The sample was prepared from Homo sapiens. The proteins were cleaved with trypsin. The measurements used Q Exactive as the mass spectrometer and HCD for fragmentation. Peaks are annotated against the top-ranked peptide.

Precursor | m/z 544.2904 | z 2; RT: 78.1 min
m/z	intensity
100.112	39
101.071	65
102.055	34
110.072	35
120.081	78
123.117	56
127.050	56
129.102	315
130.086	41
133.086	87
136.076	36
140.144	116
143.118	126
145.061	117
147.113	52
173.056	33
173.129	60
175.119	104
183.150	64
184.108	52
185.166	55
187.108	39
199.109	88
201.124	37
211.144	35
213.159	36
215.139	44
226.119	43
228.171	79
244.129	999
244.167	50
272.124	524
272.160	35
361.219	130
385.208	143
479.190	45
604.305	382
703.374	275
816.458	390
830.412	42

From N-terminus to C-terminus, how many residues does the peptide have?
Peptide length = 10 residues.

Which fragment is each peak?
145.061 [a1+], 173.056 [b1+], 175.119 [y1+], 185.166 [internal-VL-CO], 187.108 [internal-SV], 213.159 [internal-VL], 244.129 [a2+], 272.124 [b2+], 361.219 [y3+], 385.208 [b3+], 604.305 [y6+], 703.374 [y7+], 816.458 [y8+]

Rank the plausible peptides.
(cam)-DVLVGADSVR
Confidence in the match: fairly high, 85%
Not ruled out: another sequence or form (very low, 15%)